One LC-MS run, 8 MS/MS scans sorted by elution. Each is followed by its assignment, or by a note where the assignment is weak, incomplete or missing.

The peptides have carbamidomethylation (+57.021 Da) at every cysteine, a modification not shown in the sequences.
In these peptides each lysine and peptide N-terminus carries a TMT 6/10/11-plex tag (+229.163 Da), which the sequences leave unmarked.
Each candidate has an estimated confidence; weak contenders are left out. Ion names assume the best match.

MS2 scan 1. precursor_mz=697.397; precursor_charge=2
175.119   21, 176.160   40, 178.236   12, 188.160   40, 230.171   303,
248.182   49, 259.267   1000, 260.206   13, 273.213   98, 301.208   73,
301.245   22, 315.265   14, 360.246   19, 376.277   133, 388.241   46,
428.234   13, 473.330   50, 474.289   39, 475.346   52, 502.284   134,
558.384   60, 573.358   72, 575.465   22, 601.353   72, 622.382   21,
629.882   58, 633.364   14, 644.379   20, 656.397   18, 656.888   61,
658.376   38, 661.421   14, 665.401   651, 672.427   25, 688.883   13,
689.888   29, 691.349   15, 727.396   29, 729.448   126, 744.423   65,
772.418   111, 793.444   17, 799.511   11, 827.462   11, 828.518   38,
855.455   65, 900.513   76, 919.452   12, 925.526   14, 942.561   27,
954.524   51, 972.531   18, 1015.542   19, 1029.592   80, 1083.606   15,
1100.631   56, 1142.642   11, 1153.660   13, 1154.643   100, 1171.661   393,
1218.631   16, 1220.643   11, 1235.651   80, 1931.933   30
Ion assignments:
- 376.277: y1 +K
- 475.346: y2 +V
- 622.382: y3 +M(+15.99)
- 793.444: y5 +GN
- 301.208: b1 +A
- 388.241: b2 +S
- 502.284: b3 +N
- 601.353: b4 +V
- 658.376: b5 +G
- 772.418: b6 +N
- 919.452: b7 +M(+15.99)
- 558.384: y3-CH4SO
- 672.427: y4-CH4SO
- 729.448: y5-CH4SO
- 828.518: y6-CH4SO
- 942.561: y7-CH4SO
- 1029.592: y8-CH4SO
- 855.455: b7-CH4SO
- 954.524: b8-CH4SO
- 273.213: a1
- 360.246: a2
- 474.289: a3
- 573.358: a4
- 744.423: a6
- 665.401: precursor-CH4SO++
- 688.883: precursor-NH3++
- 230.171: intact tag
Proposed peptide: ASNVGNM(+15.99)VK - firm, 99%
Theoretical neutral mass: 1392.7801 Da

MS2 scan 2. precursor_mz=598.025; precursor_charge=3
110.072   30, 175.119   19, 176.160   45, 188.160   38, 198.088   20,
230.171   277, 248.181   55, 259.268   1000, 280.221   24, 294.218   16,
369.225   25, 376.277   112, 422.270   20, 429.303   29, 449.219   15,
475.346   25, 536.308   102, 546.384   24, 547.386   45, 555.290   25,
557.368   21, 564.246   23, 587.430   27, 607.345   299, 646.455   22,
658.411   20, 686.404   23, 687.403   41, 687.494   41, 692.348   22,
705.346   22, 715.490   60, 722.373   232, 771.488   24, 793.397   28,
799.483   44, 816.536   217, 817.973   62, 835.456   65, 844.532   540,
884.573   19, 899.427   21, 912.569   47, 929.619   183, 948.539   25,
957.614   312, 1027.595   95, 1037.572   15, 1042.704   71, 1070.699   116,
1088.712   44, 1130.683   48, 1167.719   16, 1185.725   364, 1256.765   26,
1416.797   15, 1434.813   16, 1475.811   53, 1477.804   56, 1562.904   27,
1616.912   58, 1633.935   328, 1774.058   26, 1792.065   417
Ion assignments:
- 376.277: y1 +K
- 536.308: y2 +C
- 607.345: y3 +A
- 722.373: y4 +N(+0.98)
- 835.456: y5 +I
- 948.539: y6 +L
- 587.430: b1 +K
- 294.218: b1++
- 715.490: b2 +Q
- 844.532: b3 +E
- 957.614: b4 +L
- 1070.699: b5 +I
- 1185.725: b6 +N(+0.98)
- 1256.765: b7 +A
- 1416.797: b8 +C
- 705.346: y4-NH3
- 1167.719: b6-H2O
- 687.494: a2
- 816.536: a3
- 929.619: a4
- 1042.704: a5
- 1792.065: precursor
- 230.171: intact tag
Proposed peptide: KQELIN(+0.98)ACK - firm, 99%
Theoretical neutral mass: 1791.0533 Da

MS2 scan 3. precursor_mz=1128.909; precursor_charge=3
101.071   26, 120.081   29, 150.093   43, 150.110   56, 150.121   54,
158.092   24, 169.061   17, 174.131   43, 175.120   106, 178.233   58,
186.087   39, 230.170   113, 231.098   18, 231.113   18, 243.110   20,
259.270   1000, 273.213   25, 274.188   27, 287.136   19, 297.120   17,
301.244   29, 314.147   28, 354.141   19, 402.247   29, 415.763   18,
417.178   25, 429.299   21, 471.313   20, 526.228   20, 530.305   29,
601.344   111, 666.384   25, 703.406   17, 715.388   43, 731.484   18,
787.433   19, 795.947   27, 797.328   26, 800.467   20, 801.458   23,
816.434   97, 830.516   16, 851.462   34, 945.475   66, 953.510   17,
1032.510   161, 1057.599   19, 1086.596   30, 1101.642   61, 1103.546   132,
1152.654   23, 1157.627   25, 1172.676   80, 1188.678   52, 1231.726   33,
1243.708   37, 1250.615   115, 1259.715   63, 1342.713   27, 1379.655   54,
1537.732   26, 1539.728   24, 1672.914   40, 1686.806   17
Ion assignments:
- 175.120: y1 +R
- 274.188: y2 +V
- 402.247: y3 +Q
- 530.305: y4 +Q
- 601.344: y5 +A
- 715.388: y6 +N
- 816.434: y7 +T
- 945.475: y8 +E
- 1032.510: y9 +S
- 1103.546: y10 +A
- 1250.615: y11 +F
- 1379.655: y12 +E
- 1537.732: y14 +GT
- 1172.676: b6
- 1243.708: b7 +A
- 158.092: y1-NH3
- 243.110: int GQG
- 287.136: int QSA
- 314.147: int QGQ
- 101.071: Imm-Q
- 120.081: Imm-F
- 230.170: intact tag
Proposed peptide: KQNQQSASGQGQFGTEFASETNAQQVR - fair, 75%

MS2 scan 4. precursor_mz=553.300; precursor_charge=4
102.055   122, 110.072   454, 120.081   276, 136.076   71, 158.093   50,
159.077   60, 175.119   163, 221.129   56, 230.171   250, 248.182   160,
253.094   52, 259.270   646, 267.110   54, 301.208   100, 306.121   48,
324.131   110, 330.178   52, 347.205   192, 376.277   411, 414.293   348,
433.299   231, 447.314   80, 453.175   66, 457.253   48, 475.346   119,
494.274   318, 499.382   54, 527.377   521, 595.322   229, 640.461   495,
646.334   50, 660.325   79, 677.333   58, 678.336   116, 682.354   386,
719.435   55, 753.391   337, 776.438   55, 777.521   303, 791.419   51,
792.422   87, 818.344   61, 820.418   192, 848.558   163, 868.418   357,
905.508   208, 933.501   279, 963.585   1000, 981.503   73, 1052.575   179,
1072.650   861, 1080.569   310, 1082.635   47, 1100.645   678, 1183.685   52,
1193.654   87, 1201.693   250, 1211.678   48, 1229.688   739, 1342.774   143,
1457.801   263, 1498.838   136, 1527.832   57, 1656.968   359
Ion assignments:
- 175.119: y1 +R
- 347.205: y3 +TA
- 494.274: y4 +F
- 595.322: y5 +T
- 682.354: y6 +S
- 753.391: y7 +A
- 868.418: y8 +N(+0.98)
- 981.503: y9 +L
- 301.208: b1 +A
- 414.293: b2 +L
- 527.377: b3 +I
- 640.461: b4 +L
- 777.521: b5 +H
- 848.558: b6 +A
- 963.585: b7 +D
- 1100.645: b8 +H
- 1229.688: b9 +E
- 1342.774: b10 +L
- 1457.801: b11 +N(+0.98)
- 158.093: y1-NH3
- 330.178: y3-NH3
- 1082.635: b8-H2O
- 1211.678: b9-H2O
- 499.382: a3
- 1072.650: a8
- 1201.693: a9
- 159.077: int AS
- 253.094: int DH
- 267.110: int HE
- 324.131: int HAD
- 453.175: int ADHE
- 102.055: Imm-E
- 110.072: Imm-H
- 120.081: Imm-F
- 230.171: intact tag
Proposed peptide: ALILHADHELN(+0.98)ASTFTAR - firm, 99%
Theoretical neutral mass: 2209.1694 Da

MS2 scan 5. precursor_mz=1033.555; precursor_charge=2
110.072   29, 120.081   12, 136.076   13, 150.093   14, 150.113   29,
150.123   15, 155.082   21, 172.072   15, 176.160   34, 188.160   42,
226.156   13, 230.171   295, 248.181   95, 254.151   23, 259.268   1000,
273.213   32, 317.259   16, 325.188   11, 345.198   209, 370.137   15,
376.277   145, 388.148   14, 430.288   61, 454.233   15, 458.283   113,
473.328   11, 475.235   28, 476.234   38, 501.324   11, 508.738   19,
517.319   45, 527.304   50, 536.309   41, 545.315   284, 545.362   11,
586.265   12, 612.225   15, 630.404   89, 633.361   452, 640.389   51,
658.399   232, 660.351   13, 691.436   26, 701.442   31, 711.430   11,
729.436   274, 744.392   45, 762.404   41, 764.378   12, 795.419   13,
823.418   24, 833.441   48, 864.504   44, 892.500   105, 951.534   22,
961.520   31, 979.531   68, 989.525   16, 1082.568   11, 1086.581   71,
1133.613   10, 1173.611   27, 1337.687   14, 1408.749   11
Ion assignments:
- 376.277: y1 +K
- 536.309: y2 +C
- 633.361: y3 +P
- 762.404: y4 +E
- 833.441: y5 +A
- 989.525: y7 +GV
- 1086.581: y8 +P
- 1173.611: y9 +S
- 345.198: b1 +D
- 458.283: b2 +L
- 545.315: b3 +S
- 658.399: b4 +L
- 729.436: b5 +A
- 892.500: b6 +Y
- 979.531: b7 +S
- 1133.613: b9 +PG
- 744.392: y4-H2O
- 795.419: y13-H2O++
- 527.304: b3-H2O
- 640.389: b4-H2O
- 711.430: b5-H2O
- 961.520: b7-H2O
- 430.288: a2
- 517.319: a3
- 630.404: a4
- 701.442: a5
- 864.504: a6
- 951.534: a7
- 155.082: int PG
- 254.151: int PGV
- 325.188: int PGVA
- 454.233: int PGVAE
- 136.076: Imm-Y
- 230.171: intact tag
Proposed peptide: DLSLAYSPGVAEPCK selected as M+1 - firm, 99%
Theoretical neutral mass: 2064.0967 Da

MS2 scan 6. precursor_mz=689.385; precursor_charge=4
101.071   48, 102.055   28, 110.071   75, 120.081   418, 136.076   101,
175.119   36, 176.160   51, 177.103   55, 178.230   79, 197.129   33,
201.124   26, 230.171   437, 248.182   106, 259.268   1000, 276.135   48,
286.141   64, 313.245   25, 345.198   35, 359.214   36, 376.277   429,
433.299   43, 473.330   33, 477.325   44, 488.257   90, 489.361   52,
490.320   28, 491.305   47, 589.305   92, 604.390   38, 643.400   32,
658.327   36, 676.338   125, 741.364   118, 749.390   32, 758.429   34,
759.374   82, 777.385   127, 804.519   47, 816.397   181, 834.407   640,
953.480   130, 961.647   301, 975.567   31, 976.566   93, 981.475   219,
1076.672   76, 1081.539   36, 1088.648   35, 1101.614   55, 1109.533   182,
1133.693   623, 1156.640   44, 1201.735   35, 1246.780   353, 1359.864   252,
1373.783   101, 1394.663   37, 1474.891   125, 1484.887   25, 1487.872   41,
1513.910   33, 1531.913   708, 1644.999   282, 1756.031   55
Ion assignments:
- 376.277: y1 +K
- 491.305: y2 +N(+0.98)
- 604.390: y3 +L
- 961.647: y4 +K
- 1076.672: y5 +D
- 1133.693: y6 +G
- 1246.780: y7 +I
- 1359.864: y8 +L
- 1474.891: y9 +D
- 1531.913: y10 +G
- 1644.999: y11 +L
- 359.214: b1 +E
- 488.257: b2 +E
- 589.305: b3 +T
- 676.338: b4 +S
- 777.385: b5 +T
- 834.407: b6 +G
- 981.475: b7 +F
- 1109.533: b8 +Q
- 1394.663: b11 +LGD
- 1513.910: y10-H2O
- 1756.031: y12-NH3
- 658.327: b4-H2O
- 759.374: b5-H2O
- 816.397: b6-H2O
- 749.390: a5
- 953.480: a7
- 1081.539: a8
- 276.135: int FQ
- 286.141: int LGD
- 643.400: int IGDK
- 101.071: Imm-Q
- 102.055: Imm-E
- 120.081: Imm-F
- 230.171: intact tag
Proposed peptide: EETSTGFQLGDLIGDKLN(+0.98)K selected as M+1 - good, 90%
Theoretical neutral mass: 2752.5103 Da

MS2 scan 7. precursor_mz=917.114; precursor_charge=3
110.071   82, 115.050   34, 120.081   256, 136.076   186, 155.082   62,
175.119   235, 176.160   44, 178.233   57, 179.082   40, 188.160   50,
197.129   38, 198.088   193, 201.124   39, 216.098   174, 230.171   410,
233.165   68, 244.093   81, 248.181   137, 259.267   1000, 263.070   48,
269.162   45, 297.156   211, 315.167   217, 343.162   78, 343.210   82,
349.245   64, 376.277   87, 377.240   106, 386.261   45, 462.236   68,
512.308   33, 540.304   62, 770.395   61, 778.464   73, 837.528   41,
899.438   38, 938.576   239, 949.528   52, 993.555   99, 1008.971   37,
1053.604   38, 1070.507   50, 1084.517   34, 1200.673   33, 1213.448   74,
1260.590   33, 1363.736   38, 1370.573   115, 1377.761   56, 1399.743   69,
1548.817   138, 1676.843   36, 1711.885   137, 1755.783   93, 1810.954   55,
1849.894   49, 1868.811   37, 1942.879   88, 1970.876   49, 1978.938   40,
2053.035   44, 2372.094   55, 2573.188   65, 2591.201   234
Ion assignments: -
Proposed peptide: no reliable match

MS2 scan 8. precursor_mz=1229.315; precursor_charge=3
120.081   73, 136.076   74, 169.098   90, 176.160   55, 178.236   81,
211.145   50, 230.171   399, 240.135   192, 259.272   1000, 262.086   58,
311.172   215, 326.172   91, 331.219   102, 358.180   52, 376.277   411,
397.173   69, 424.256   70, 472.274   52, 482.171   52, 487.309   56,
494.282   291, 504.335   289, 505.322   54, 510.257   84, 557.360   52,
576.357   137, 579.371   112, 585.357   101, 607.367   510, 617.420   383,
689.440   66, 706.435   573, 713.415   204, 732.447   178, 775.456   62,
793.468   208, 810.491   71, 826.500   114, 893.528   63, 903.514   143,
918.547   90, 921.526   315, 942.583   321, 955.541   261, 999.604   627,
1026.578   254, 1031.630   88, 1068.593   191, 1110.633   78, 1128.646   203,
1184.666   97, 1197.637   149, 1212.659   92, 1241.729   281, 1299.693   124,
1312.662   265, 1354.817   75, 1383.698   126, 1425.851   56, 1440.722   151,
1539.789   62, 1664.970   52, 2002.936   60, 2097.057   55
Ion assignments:
- 376.277: y1 +K
- 504.335: y2 +Q
- 617.420: y3 +I
- 732.447: y4 +D
- 942.583: y6 +PL
- 999.604: y7 +G
- 1128.646: y8 +E
- 1241.729: y9 +L
- 1354.817: y10 +I
- 1425.851: y11 +A
- 1664.970: y14 +PAA
- 331.219: b1 +T
- 494.282: b2 +Y
- 607.367: b3 +I
- 706.435: b4 +V
- 793.468: b5 +S
- 921.526: b6 +Q
- 1068.593: b7 +F
- 1197.637: b8 +E
- 1312.662: b9 +D
- 1383.698: b10 +A
- 1440.722: b11 +G
- 1539.789: b12 +V
- 487.309: y2-NH3
- 1110.633: y8-H2O
- 775.456: b5-H2O
- 903.514: b6-H2O
- 2002.936: b16-H2O
- 579.371: a3
- 893.528: a6
- 169.098: int PA
- 211.145: int PL
- 240.135: int PAA
- 262.086: int NM(+15.99)
- 311.172: int PAAA
- 326.172: int PLD
- 424.256: int PAAAI
- 482.171: int GYNM(+15.99)
- 120.081: Imm-F
- 136.076: Imm-Y
- 230.171: intact tag
Proposed peptide: TYIVSQFEDAGVGYNM(+15.99)PAAAILEGPLDIQK selected as M+1 - good, 95%
Theoretical neutral mass: 3683.9162 Da

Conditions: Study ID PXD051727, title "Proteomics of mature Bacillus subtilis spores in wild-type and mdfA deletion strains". Organism(s): Bacillus subtilis PY79. The study asks how metabolic differentiation during sporulation, which depends on the mdfA (yjbA) gene, affects the proteome of mature Bacillus subtilis spores. Wild-type and mdfA deletion spores were labelled with two TMT10plex tags (129C and 130N), combined, and split into eight high-pH reversed-phase fractions. Proteolytic enzyme: trypsin. These spectra were measured on Orbitrap Fusion.